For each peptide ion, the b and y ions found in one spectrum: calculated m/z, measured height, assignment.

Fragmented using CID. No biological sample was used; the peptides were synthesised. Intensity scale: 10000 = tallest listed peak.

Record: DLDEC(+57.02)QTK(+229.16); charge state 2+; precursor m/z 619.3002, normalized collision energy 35
229.1183; 909 b2
344.1452; 1818 b3
376.2757; 10000 y1
383.2100; 1818 y4++
447.7313; 1818 y5++
473.1878; 2727 b4
477.3234; 6362 y2
505.2447; 5454 y6++
561.7867; 909 y7++
633.2184; 1818 b5
761.2770; 2727 b6
765.4127; 4546 y4
862.3247; 3635 b7
894.4553; 909 y5
1009.4822; 909 y6

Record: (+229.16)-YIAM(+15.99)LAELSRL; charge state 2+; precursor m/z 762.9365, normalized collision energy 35
393.2336; 10000 b1
488.3191; 10000 y4
506.3176; 10000 b2
697.3892; 10000 b10++
1037.5538; 10000 b7

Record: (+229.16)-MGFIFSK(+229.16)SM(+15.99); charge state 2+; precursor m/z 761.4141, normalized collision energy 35
349.1912; 132 y4++
361.2107; 1842 b1
418.2321; 1184 b2
565.3006; 4211 b3
610.3431; 658 y3
635.3751; 8291 b7++
678.3846; 10000 b4
697.3752; 2106 y4
825.4531; 2368 b5
844.4436; 3157 y5
912.4851; 921 b6
957.5276; 1974 y6
1104.5961; 395 y7
1161.6176; 2236 y8

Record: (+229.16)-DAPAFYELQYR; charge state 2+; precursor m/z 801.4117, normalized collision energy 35
338.1823; 300 y2
345.1971; 6499 b1
416.2343; 4099 b2
466.2408; 300 y3
513.2870; 600 b3
545.2719; 300 y8++
579.3250; 5200 y4
584.3242; 2200 b4
593.7982; 100 y9++
629.3168; 200 y10++
708.3675; 800 y5
731.3926; 4800 b5
871.4308; 1600 y6
894.4559; 2200 b6
1018.4993; 1400 y7
1023.4985; 6299 b7
1089.5364; 900 y8
1136.5825; 1899 b8
1186.5891; 10000 y9
1257.6262; 6401 y10
1264.6411; 1801 b9
1427.7045; 900 b10

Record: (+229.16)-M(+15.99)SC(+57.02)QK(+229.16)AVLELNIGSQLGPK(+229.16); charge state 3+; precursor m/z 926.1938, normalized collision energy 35
376.2757; 2642 y1
377.2056; 378 b1
386.2499; 378 y5++
458.2767; 378 y7++
473.3285; 3208 y2
530.3500; 5283 y3
555.2960; 755 b5++
571.8402; 378 y9++
590.8146; 944 b6++
624.2683; 378 b3
628.3822; 378 y10++
640.3488; 944 b7++
643.4340; 2264 y4
692.9035; 378 y11++
696.8908; 566 b8++
749.4456; 378 y12++
752.3268; 755 b4
761.4121; 3020 b9++
771.4926; 944 y5
798.9797; 566 y13++
817.9542; 4341 b10++
834.4983; 755 y14++
858.5247; 1698 y6
874.9756; 6416 b11++
915.5461; 4150 y7
931.5176; 1321 b12++
960.0284; 2452 b13++
1003.5444; 1510 b14++
1013.1273; 944 y15++
1028.6301; 944 y8
1067.5737; 4150 b15++
1077.1565; 755 y16++
1109.5847; 378 b5
1124.1157; 10000 b16++
1142.6731; 2264 y9
1152.6265; 8115 b17++
1157.1719; 755 y17++
1180.6218; 378 b6
1200.6879; 1132 y18++
1201.1528; 944 b18++
1255.7572; 1510 y10
1279.6903; 1698 b7
1384.7998; 566 y11
1392.7743; 944 b8
1497.8838; 378 y12
1521.8169; 566 b9
1634.9010; 378 b10

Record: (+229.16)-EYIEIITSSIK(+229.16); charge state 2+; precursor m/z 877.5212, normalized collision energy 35
359.2128; 1100 b1
376.2757; 2400 y1
489.3598; 600 y2
522.2761; 1700 b2
560.3448; 100 y8++
576.3918; 1300 y3
616.8868; 100 y9++
635.3602; 1700 b3
663.4238; 1801 y4
764.4716; 10000 y5
990.6396; 3799 y7
1091.6187; 900 b7
1119.6823; 1801 y8
1178.6506; 300 b8
1232.7664; 900 y9
1265.6826; 300 b9
1378.7667; 500 b10
1395.8296; 1000 y10

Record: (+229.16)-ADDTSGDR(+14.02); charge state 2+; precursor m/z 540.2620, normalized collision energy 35
189.1346; 2600 y1
301.2073; 600 b1
361.1830; 200 y3
416.2343; 2700 b2
448.2150; 300 y4
531.2612; 10000 b3
549.2627; 4299 y5
632.3089; 400 b4
664.2897; 2100 y6
719.3409; 500 b5
776.3624; 400 b6
779.3166; 500 y7
891.3893; 5298 b7

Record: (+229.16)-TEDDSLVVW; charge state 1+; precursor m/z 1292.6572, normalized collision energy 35
460.2605; 200 b2
575.2874; 900 b3
690.3144; 2300 b4
777.3464; 900 b5
890.4305; 3201 b6
989.4989; 7998 b7
1088.5673; 10000 b8

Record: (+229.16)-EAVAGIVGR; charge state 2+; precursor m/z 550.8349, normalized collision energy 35
175.1190; 1400 y1
232.1404; 500 y2
331.2088; 3101 y3
359.2128; 5200 b1
371.7321; 200 y8++
430.2499; 3999 b2
444.2929; 400 y4
501.3144; 3101 y5
529.3184; 5098 b3
572.3515; 4399 y6
600.3555; 2600 b4
657.3769; 7900 b5
671.4199; 3601 y7
742.4570; 10000 y8
770.4610; 9600 b6
869.5294; 4600 b7
926.5508; 2800 b8

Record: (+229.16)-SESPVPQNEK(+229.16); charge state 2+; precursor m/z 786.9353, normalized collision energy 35
317.2022; 600 b1
376.2757; 1400 y1
422.7399; 200 y5++
446.2448; 2500 b2
505.3183; 1200 y2
533.2769; 2300 b3
564.3165; 100 y8++
619.3613; 1000 y3
630.3297; 400 b4
729.3980; 7202 b5
747.4199; 300 y4
826.4508; 200 b6
844.4726; 10000 y5
943.5410; 300 y6
954.5094; 500 b7
1040.5938; 3201 y7
1068.5522; 500 b8
1127.6259; 2200 y8
1197.5948; 1000 b9
1256.6685; 400 y9

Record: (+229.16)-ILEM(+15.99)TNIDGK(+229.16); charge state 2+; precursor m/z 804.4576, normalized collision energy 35
343.2543; 3999 b1
376.2757; 3000 y1
433.2972; 10000 y2
456.3383; 3000 b2
548.3242; 2000 y3
585.3809; 3000 b3
661.4082; 1000 y4
732.4163; 2000 b4
775.4511; 3999 y5
833.4640; 2000 b5
876.4988; 2000 y6
1023.5342; 2000 y7
1060.5909; 1000 b7
1152.5768; 1000 y8
1175.6179; 7002 b8
1265.6609; 2000 y9

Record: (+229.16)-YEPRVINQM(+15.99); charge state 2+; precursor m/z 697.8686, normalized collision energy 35
294.1118; 200 y2
388.7078; 1000 y6++
393.2336; 1400 b1
408.1548; 300 y3
437.2342; 3101 y7++
437.7528; 1100 b5++
494.2949; 2200 b6++
501.7555; 1500 y8++
521.2388; 700 y4
522.2761; 10000 b2
551.3163; 1600 b7++
615.3456; 4399 b8++
619.3289; 1500 b3
620.3073; 900 y5
775.4300; 300 b4
776.4083; 200 y6
873.4611; 7900 y7
874.4984; 2700 b5
987.5825; 700 b6
1002.5037; 900 y8
1101.6254; 800 b7
1229.6840; 200 b8

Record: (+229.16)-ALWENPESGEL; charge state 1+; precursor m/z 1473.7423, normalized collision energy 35
414.2914; 300 b2
600.3707; 1801 b3
631.2933; 600 y6
729.4133; 5601 b4
745.3363; 200 y7
843.4562; 10000 b5
940.5090; 800 b6
1060.4581; 500 y9
1069.5516; 4199 b7
1156.5836; 3301 b8
1173.5422; 500 y10
1213.6051; 1899 b9
1342.6477; 9800 b10